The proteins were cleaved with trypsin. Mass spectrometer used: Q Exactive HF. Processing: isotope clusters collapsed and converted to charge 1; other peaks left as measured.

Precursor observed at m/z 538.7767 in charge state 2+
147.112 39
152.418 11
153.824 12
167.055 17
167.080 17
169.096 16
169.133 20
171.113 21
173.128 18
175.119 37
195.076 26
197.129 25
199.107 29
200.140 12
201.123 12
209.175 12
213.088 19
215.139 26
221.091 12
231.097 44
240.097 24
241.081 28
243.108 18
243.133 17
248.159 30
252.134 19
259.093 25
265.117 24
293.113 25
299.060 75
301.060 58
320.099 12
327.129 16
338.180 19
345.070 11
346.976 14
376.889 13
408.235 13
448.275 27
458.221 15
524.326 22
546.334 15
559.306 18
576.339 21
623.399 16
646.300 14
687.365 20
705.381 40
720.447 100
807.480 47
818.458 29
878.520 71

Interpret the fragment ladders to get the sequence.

The precursor sits at m/z 538.7767 with charge 2+, so the neutral mass is 1075.539 Da.

y ladder (C-terminus first), start = water + proton (19.018):
y1 147.112: +128.094 = K
y2 248.159: +101.047 = T
y4 448.275: +200.116 = a gap that could be L/I + S, or T + V
y5 576.339: +128.064 = Q
y6 705.381: +129.042 = E
y7 818.458: +113.077 = L/I
Delta (MH+ - last y): 258.09 = possibly E + E

Putting the steps together: (258.09 Da)LEQ(200.116 Da)TK. This is not a full sequence. Read L as L or I.

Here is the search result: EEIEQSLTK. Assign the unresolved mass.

258.09 = EE (calculated 258.085)
200.116 = SL (calculated 200.116)
Total: 1075.540 Da calculated, 1075.539 Da from the precursor.

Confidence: very strong
Ions assigned:
- a2, 231.097
- y6, 705.381
- y1, 147.112
- y2, 248.159
- y7, 818.458
- b2-18, 241.081
- y4, 448.275
- b2, 259.093
- y5, 576.339
- y6-18, 687.365
- y5-17, 559.306
- internal IEQS, 458.221